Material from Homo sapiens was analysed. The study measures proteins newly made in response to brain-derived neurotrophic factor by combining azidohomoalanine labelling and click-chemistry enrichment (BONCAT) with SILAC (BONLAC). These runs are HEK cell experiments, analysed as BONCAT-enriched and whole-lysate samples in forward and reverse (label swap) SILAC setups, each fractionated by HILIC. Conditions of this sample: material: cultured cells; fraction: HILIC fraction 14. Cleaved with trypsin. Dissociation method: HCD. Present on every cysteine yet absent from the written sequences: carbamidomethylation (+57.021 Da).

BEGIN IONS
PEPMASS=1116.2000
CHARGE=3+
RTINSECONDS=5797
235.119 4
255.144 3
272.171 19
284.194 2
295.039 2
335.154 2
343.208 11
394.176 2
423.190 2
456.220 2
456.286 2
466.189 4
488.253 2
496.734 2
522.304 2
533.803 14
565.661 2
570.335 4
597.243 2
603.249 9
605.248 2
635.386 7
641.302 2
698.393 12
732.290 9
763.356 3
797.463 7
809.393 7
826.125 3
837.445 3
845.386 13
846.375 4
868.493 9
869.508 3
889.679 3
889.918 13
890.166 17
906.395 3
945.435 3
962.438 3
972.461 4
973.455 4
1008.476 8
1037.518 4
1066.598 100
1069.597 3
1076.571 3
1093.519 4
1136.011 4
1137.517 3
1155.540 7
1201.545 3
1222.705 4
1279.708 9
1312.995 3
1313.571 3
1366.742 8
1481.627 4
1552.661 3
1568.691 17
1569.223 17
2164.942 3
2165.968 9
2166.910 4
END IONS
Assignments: y2 +PR (272.171) | y3 +A (343.208) | y5 +NL (570.335) | y6 +Q (698.393) | y7 +V (797.463) | y8 +A (868.493) | y10 +PT (1066.598) | y10++ (533.803) | y13 +GGV (1279.708) | y14 +S (1366.742) | b11 (962.438) | y2-NH3 (255.144)
Sequence: LAMDFGGAGAAQQGLTDSCQ[+0.9840]SGGVPTAVQNLAPR
P(correct): 25%
Other possibilities: LAMDFGGAGAAQQ[+0.9840]GLTDSCQSGGVPTAVQNLAPR, 25%; LAMDFGGAGAAQ[+0.9840]QGLTDSCQSGGVPTAVQNLAPR, 20%; LAMDFGGAGAAQQGLTDSCQSGGVPTAVQNLAPR at M+1, 15%
Taxon: Homo sapiens